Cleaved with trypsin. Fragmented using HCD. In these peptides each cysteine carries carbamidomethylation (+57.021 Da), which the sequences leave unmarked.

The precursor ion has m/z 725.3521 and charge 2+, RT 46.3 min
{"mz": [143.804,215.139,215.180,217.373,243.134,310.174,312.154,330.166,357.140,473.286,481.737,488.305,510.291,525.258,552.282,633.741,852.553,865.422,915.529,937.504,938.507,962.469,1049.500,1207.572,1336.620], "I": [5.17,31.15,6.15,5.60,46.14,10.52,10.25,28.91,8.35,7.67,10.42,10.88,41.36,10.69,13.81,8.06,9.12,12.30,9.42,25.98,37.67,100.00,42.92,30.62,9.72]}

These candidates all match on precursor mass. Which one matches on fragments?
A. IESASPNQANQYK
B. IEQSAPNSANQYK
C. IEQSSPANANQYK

Option A: IESASPNQANQYK. The counts of b and y ions that match are 11 for A, 5 for B and 5 for C.

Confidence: confident
What each peak is: 310.17 -> y2 | 552.28 -> y4 | 865.42 -> y7 | 962.47 -> y8 | 481.74 -> y8(2+) | 1049.50 -> y9 | 525.26 -> y9(2+) | 1207.57 -> y11 | 1336.62 -> y12 | 243.13 -> b2 | 330.17 -> b3 | 312.15 -> b3-H2O | 215.14 -> a2